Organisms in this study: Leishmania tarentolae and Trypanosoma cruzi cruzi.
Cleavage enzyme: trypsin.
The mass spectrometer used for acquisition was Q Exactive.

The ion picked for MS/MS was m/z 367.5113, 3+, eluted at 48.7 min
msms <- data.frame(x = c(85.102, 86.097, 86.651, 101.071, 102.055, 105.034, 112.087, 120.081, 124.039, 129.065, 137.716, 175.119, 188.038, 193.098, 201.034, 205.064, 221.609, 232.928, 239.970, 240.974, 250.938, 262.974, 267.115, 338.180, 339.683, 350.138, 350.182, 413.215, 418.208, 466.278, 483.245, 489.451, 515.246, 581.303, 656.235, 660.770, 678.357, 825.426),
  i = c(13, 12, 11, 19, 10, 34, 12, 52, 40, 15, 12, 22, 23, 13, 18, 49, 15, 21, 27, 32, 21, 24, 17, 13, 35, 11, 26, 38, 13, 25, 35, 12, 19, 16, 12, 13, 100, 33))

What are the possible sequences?
1. AGM(ox)FPDKYR [99%]

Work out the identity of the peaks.
101.071 (a2), 112.087 (R-NH3 immonium), 120.081 (F immonium), 129.065 (b2), 175.119 (y1), 205.064 (int GM(ox)), 338.180 (y2), 339.683 (y5²⁺), 413.215 (y6²⁺), 466.278 (y3), 483.245 (y8-CH4SO²⁺), 515.246 (y8²⁺), 581.303 (y4), 678.357 (y5), 825.426 (y6)

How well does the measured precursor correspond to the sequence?
Computed m/z 367.5113, giving 0.0 ppm error.

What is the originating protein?
Uncharacterized protein (C3747_19g297, A0A2V2XA37, Trypanosoma cruzi), residues 17 to 25 (other genes whose proteins hold it: 1).

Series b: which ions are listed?
b2.